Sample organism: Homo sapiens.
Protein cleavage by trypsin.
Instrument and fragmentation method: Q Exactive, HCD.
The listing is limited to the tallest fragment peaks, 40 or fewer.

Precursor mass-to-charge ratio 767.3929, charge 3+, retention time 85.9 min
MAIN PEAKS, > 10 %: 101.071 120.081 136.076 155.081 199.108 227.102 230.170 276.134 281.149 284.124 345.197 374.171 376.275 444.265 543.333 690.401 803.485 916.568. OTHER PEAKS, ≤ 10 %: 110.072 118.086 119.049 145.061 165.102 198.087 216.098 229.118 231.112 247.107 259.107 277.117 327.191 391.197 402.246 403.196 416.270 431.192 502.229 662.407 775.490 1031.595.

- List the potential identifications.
  [TMT6plex]-DVVFLIDGSQSAGPEFQYV - 0.99

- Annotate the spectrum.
  101.071,imm Q
118.086,y1
120.081,imm F
136.076,imm Y
145.061,int GS
155.081,int GP
198.087,int SQ-H2O
199.108,int PE-CO
216.098,int SQ
227.102,int PE
229.118,int ID
230.170,whole tag
259.107,int EF-H2O
276.134,int FQ
277.117,int EF
281.149,y2
284.124,int GPE
345.197,b1
374.171,int PEF
391.197,y3-H2O
416.270,a2
431.192,int GPEF
444.265,b2
502.229,int PEFQ
543.333,b3
662.407,a4
690.401,b4
775.490,a5
803.485,b5
916.568,b6
1031.595,b7

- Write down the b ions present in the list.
  b1, b2, b3, b4, b5, b6 and b7.

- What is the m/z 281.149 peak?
  You are looking at y2 at m/z 281.149, which corresponds to the last 2 residues (YV), charge 1+.